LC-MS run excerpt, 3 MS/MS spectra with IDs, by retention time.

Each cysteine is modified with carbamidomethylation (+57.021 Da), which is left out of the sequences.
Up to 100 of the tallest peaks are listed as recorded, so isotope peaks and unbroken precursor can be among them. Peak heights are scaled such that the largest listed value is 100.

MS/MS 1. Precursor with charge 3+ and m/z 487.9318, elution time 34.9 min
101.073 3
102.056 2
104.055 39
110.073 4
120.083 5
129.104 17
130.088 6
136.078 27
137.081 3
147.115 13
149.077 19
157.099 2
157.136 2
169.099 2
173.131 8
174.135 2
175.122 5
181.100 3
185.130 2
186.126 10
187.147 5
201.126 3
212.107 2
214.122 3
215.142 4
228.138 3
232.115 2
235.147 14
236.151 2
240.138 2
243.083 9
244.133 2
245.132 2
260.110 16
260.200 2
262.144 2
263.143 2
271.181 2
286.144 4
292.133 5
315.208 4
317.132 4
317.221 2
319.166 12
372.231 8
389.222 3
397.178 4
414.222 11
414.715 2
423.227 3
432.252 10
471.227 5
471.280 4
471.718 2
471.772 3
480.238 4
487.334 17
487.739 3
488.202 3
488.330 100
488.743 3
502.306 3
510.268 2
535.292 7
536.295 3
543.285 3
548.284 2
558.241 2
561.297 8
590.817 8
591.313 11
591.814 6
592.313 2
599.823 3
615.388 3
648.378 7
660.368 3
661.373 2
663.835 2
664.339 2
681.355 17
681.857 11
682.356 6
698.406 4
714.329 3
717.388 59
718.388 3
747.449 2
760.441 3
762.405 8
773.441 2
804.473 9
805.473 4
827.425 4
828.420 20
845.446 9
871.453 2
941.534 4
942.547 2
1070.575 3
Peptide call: VYQEHGVLYGPAK with an M+1 precursor 99%
Source protein: Glutamate dehydrogenase (gdhA, A0AAW9K6Q1)
Peak identities:
imm(Q) 101.073
imm(E) 102.056
imm(H) 110.073
y(1)-H2O 129.104
y(1)-NH3 130.088
imm(Y) 136.078
imm(Y) iso1 137.081
y(1) 147.115
y(2)-NH3 201.126
a(2) 235.147
a(2) iso1 236.151
b(2)-H2O 245.132
b(2) 263.143
y(3) 315.208
y(4) 372.231
y(5) 535.292
y(5) iso1 536.295
internal-YQEH 558.241
y(11)-H2O^2 590.817
y(11)-NH3^2 591.313
y(11)-NH3^2 iso1 591.814
y(11)-NH3^2 iso2 592.313
y(11)^2 599.823
y(6) 648.378
y(12)^2 681.355
y(12)^2 iso1 681.857
y(12)^2 iso2 682.356
b(6) 714.329
y(7) 747.449
y(8) 804.473
y(8) iso1 805.473
y(9) 941.534
y(10) 1070.575

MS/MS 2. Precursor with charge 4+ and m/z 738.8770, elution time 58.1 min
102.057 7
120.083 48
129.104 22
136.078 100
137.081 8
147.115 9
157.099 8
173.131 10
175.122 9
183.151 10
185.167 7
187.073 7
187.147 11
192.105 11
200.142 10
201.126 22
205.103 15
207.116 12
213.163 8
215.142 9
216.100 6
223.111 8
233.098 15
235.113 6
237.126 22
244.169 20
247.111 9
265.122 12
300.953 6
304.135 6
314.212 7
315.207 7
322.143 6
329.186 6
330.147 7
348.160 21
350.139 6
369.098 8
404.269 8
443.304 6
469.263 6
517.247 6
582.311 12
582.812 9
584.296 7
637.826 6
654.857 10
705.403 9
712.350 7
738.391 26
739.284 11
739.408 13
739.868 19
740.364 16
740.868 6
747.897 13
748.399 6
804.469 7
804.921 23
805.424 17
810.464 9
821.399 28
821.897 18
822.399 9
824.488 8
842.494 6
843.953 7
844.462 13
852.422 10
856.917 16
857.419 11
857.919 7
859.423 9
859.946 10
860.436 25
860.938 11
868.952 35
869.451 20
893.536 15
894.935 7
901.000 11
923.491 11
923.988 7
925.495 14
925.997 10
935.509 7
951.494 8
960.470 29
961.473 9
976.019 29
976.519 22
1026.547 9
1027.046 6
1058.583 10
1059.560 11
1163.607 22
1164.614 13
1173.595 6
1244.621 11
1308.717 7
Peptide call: EVAKPIFGFSYAYGEEPMMVFDKAPK with an M+1 precursor 90%
Source protein: NADH:ubiquinone reductase (non-electrogenic) (RAK27_12665, A0AAW9KBH1)
Peak identities:
a(1) 102.057
imm(F) 120.083
y(1)-H2O 129.104
imm(Y) 136.078
imm(Y) iso1 137.081
y(1) 147.115
a(2) 201.126
y(2) 244.169
internal-SYA-H2O 304.135
y(3) 315.207
internal-SYA 322.143
internal-YGE 350.139
y(4) 443.304
y(10)^2 582.311
y(10)^2 iso1 582.812
y(11)-H2O^2 637.826
y(6) 705.403
y(7) 804.469
y(14)^2 821.399
y(14)^2 iso1 821.897
y(14)^2 iso2 822.399
b(8) 842.494
y(15)^2 856.917
y(15)^2 iso1 857.419
y(15)^2 iso2 857.919
b(16)^2 894.935
y(8) 935.509
b(10)-H2O 1058.583
b(10)-NH3 1059.560
y(10) 1163.607
y(10) iso1 1164.614

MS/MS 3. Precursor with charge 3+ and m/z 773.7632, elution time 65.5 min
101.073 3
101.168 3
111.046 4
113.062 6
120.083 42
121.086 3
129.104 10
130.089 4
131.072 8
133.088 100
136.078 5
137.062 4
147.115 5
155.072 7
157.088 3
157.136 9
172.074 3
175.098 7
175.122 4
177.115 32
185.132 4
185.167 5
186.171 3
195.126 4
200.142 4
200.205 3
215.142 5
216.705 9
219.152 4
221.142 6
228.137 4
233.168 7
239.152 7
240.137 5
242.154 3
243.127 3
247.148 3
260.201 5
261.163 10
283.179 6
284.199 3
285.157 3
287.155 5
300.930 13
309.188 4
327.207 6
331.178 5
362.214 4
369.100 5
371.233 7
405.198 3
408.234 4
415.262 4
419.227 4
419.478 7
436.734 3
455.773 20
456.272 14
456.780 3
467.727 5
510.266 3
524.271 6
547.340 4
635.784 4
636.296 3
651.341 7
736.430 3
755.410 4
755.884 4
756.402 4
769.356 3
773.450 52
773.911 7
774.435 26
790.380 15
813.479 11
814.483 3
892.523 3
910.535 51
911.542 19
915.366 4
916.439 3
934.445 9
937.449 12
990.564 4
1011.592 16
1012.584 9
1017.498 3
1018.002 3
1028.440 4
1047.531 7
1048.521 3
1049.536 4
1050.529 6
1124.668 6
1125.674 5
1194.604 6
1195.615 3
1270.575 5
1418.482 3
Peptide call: EKM(ox)PEGVFIFLTPPDLVELK with an M+1 precursor 90%
Peak identities:
imm(F) 120.083
imm(F) iso1 121.086
y(1)-H2O 129.104
y(1)-NH3 130.089
y(1) 147.115
y(3)^2 195.126
b(2)-H2O 240.137
y(2) 260.201
internal-FLT 362.214
y(3)-H2O 371.233
internal-FIF 408.234
y(8)^2 455.773
y(8)^2 iso1 456.272
b(8)^2 467.727
b(9)^2 524.271
internal-PPDLVE 651.341
b(7)-H2O 769.356
y(7) 813.479
y(7) iso1 814.483
y(8)-H2O 892.523
y(8) 910.535
y(8) iso1 911.542
b(8)-H2O 916.439
b(8) 934.445
y(9) 1011.592
b(9) 1047.531
y(10) 1124.668
y(10) iso1 1125.674
b(10) 1194.604
b(10) iso1 1195.615

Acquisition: Recorded for this sample: material: bacterial cells; medium: meat simulation medium; time: exponential growth phase. The digestion used trypsin. Run on Q Exactive HF-X, fragmented with HCD.